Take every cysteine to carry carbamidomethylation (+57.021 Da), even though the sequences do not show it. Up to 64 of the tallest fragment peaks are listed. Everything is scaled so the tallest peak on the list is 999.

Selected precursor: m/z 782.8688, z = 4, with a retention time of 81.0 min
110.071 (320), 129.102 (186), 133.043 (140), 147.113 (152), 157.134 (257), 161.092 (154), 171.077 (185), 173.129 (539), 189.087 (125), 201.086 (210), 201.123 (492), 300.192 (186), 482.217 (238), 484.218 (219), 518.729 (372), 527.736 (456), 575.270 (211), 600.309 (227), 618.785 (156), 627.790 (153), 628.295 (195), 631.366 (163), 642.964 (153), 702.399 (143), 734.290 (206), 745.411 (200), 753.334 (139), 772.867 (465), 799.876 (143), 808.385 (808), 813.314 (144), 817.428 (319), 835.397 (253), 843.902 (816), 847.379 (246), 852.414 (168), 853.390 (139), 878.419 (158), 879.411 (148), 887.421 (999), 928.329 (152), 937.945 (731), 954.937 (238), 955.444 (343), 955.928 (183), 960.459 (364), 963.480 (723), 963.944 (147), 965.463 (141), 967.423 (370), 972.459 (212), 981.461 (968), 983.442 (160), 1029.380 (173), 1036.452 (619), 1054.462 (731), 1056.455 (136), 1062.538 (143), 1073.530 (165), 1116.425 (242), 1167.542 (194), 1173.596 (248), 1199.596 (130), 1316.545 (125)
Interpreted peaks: 147.113 is y1 +K, 631.366 is y5, 745.411 is y7 +GG, 963.480 is y9 +SM, 1062.538 is y10 +V, 1199.596 is y11 +H, 600.309 is y11(2+), 772.867 is y14(2+) +TED, 808.385 is y15(2+) +A, 843.902 is y16(2+) +A, 887.421 is y17(2+) +S, 937.945 is y18(2+) +T, 981.461 is y19(2+) +S, 482.217 is b4, 753.334 is b7 +PSS, 967.423 is b9 +VD, 484.218 is b9(2+), 1054.462 is b10 +S, 527.736 is b10(2+), 1167.542 is b11 +L, 627.790 is b12(2+) +S, 129.102 is y1-H2O, 799.876 is y15-NH3(2+), 835.397 is y16-NH3(2+), 878.419 is y17-H2O(2+), 972.459 is y19-H2O(2+), 1036.452 is b10-H2O, 518.729 is b10-H2O(2+), 575.270 is b11-H2O(2+), 618.785 is b12-H2O(2+), 157.134 is a2, 161.092 is internal ST-CO, 171.077 is internal ST-H2O, 173.129 is internal SL-CO, 189.087 is internal ST, 201.123 is internal SL, 110.071 is H immonium, 133.043 is C(cam) immonium, 628.295 is b12(2+) 13C
Proposed peptide: ALCHPSSVDSLSTSAATEDHVSMGGWAARK [very high, 99%]
Mods: only the fixed ones; Mass error: +0.3 ppm; Explained intensity: 74%; Cleavages seen: 16 of 29; Organism: Homo sapiens; Order not fixed by the main ion series: A1-H4, P5-S7, V8-D9, T17-D19, S22-M23, W26-R29

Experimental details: Sampled organism(s): Homo sapiens. Cleavage enzyme: trypsin. Fragment ions were generated by HCD.